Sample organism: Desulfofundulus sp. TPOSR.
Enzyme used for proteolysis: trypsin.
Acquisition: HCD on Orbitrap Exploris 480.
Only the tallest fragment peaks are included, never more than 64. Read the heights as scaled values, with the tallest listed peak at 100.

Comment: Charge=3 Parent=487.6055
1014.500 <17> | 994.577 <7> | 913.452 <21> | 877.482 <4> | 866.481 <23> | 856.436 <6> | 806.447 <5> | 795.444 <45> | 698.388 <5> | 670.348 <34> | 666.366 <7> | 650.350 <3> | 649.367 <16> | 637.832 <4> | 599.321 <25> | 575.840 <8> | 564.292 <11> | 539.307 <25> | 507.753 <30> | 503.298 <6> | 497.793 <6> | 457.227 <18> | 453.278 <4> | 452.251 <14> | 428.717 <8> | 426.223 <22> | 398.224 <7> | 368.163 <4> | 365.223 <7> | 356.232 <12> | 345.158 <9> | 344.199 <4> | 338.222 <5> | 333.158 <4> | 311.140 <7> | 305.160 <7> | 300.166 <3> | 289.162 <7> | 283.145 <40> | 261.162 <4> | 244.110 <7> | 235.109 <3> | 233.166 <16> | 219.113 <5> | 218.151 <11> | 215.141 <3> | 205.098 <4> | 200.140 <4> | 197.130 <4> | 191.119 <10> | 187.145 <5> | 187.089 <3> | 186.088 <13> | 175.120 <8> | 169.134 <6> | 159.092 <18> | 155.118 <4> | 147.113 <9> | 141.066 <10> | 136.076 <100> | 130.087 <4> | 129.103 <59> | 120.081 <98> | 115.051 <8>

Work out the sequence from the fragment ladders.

The precursor appears at m/z 487.6055 with charge 3+; its neutral mass is 1459.795 Da.

y ladder from the C-terminus, baseline water + proton = 19.018:
y1 147.113: +128.095 = K
y2 218.151: +71.038 = A
y3 365.223: +147.072 = F
y4 452.251: +87.028 = S
y5 599.321: +147.070 = F
y6 698.388: +99.067 = V
y7 795.444: +97.056 = P
y8 866.481: +71.037 = A
y9 994.577: +128.096 = K
The gap from the last y ion to the whole peptide (MH+) is 466.22, which corresponds to an unassigned stretch

Stepping through the b ions from the N-terminus, beginning from a proton (1.007):
b2 311.140: +310.133 = a gap (could be F + Y, in either order)
b3 368.163: +57.023 = G
b? 666.366: +298.203 = an unassigned stretch

Between the cleavages of b 368.163 and y 994.577, by the precursor mass: 99.07 = V

Together the steps give [310.133]GVKAPVFSFAK, with each open stretch written as its mass.

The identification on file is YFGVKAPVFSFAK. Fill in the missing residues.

YF accounts for the 310.133 gap (calc. 310.132).
Its calculated mass is 1459.786 Da, and the precursor gives 1459.795.

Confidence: 0.99
Peak assignments:
m/z 120.081: imm(F)
m/z 129.103: y1-H2O
m/z 130.087: y1-NH3
m/z 136.076: imm(Y)
m/z 147.113: y1
m/z 169.134: int(PV-CO)
m/z 191.119: int(FA-CO)
m/z 197.130: int(PV)
m/z 200.140: y2-H2O
m/z 205.098: int(FG)
m/z 218.151: y2
m/z 219.113: int(FA)
m/z 235.109: int(FS)
m/z 283.145: a2
m/z 289.162: b5-H2O^2
m/z 300.166: y5^2
m/z 311.140: b2
m/z 344.199: int(PVF)
m/z 356.232: int(GVKA)
m/z 365.223: y3
m/z 368.163: b3
m/z 398.224: y7^2
m/z 452.251: y4
m/z 497.793: y9^2
m/z 575.840: y11^2
m/z 599.321: y5
m/z 649.367: y12^2
m/z 666.366: b6
m/z 698.388: y6
m/z 795.444: y7
m/z 866.481: y8
m/z 994.577: y9
Apparently also in the isolation window: GGAFLTGWMLHNR, charge 3, m/z 487.25; its peaks: b2 115.051, y1 175.120, b3 186.088, b4 333.158, y3 426.223, y4 539.307, y5 670.348, y7 913.452, y8 1014.500